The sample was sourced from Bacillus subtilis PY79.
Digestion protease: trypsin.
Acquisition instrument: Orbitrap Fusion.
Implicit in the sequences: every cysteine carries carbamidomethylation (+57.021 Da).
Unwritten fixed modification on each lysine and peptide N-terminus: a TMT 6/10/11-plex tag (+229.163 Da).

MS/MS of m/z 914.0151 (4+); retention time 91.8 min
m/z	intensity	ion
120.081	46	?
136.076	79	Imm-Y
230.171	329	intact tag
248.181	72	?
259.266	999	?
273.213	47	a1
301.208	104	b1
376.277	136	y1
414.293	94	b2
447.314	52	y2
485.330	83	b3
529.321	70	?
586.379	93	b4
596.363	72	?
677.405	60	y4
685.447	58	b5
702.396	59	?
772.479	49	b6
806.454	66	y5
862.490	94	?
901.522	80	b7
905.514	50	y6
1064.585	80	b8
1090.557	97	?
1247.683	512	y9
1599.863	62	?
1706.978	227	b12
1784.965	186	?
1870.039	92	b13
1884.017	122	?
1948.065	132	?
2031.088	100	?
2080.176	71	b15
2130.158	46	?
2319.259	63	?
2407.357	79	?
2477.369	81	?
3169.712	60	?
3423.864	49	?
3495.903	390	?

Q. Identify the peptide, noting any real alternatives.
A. ALATVSEYLGKDYPLVINGERVETEAK 99%

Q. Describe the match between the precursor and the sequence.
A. We calculate m/z 914.0156, so the error is -0.5 ppm.

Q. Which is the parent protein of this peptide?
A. 1-pyrroline-5-carboxylate dehydrogenase 2 (putC, P94391), residues 25 to 51.

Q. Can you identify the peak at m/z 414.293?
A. Ion b2 is the peak at m/z 414.293: the first 2 residues (AL), charge 1+.